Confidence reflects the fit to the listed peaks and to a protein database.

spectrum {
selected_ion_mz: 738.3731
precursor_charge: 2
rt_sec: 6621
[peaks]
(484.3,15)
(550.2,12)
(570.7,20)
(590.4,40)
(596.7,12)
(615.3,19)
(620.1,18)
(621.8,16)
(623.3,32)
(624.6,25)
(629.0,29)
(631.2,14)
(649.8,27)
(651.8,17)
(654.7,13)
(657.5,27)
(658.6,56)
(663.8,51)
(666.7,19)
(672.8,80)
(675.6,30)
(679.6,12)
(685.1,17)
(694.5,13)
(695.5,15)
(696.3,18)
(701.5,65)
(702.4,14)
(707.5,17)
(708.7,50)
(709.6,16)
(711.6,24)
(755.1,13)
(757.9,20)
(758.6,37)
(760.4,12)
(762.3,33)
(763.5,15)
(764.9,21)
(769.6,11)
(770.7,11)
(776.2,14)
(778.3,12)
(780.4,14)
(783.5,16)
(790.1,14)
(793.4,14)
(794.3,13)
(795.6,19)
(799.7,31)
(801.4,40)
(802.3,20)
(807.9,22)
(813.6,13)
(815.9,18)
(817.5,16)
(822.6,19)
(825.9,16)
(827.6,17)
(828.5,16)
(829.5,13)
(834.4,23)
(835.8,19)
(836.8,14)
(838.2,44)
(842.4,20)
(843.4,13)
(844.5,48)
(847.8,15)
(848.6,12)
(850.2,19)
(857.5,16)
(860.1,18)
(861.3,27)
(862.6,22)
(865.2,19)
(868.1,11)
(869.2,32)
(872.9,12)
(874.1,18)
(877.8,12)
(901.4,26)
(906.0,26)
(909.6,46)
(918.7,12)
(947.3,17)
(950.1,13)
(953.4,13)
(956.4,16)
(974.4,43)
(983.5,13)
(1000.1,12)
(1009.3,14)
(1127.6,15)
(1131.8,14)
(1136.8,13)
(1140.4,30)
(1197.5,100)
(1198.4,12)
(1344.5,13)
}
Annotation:
b6: 615.3
b13²⁺: 672.8
b7-H2O: 696.3
y7: 762.3
b8: 801.4
b8 13C: 802.3
y8: 861.3
y9-H2O: 956.4
y9: 974.4
b11: 1140.4
b12: 1197.5
b12 13C: 1198.4
b13: 1344.5
Call: DVSSIIVSHDSGFL [very strong]
Bond coverage: 7 of 13; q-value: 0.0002; Organism: Schizosaccharomyces pombe

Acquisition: Taxon: Schizosaccharomyces pombe OY26. Sample details: strain: oy26; material: whole cell lysate; extract: in-gel digest with AspN. Protease: Asp-N. The measurements used LTQ Orbitrap Elite as the mass spectrometer and CID for fragmentation. Fragment m/z values are accurate only to about 0.5.